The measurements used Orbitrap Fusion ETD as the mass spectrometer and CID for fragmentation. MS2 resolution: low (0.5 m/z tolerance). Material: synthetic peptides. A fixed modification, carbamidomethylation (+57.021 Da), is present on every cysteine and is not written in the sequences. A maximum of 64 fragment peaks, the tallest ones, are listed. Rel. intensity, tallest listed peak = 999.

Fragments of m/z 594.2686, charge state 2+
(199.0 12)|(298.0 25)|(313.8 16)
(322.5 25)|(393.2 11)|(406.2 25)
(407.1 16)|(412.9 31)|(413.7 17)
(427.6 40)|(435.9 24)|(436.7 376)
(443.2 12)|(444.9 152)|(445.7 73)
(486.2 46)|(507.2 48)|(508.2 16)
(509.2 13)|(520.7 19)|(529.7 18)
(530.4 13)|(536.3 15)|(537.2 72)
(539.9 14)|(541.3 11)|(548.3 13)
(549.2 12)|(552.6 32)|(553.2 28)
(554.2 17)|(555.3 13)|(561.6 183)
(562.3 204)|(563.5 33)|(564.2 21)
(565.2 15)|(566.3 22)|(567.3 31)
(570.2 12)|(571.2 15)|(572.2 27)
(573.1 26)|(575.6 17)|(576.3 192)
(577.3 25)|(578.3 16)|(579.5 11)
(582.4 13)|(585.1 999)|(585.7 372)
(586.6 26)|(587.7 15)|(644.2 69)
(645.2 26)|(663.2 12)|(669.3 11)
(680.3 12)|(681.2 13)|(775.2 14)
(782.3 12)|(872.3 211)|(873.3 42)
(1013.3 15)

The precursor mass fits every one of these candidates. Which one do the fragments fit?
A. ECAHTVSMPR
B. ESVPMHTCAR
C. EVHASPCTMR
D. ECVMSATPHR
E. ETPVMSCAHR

B
Counting the matched b and y ions gives 5 for A, 13 for B, 5 for C, 3 for D and 5 for E.

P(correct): 99%
Assignments:
ion	m/z
b3-H2O	298.0
y3	406.2
b4	412.9
y7^2	436.7
y8^2	486.2
y4	507.2
y4 M+1	508.2
precursor-H2O^2	585.1
y5	644.2
y5 M+1	645.2
y7	872.3
y7 M+1	873.3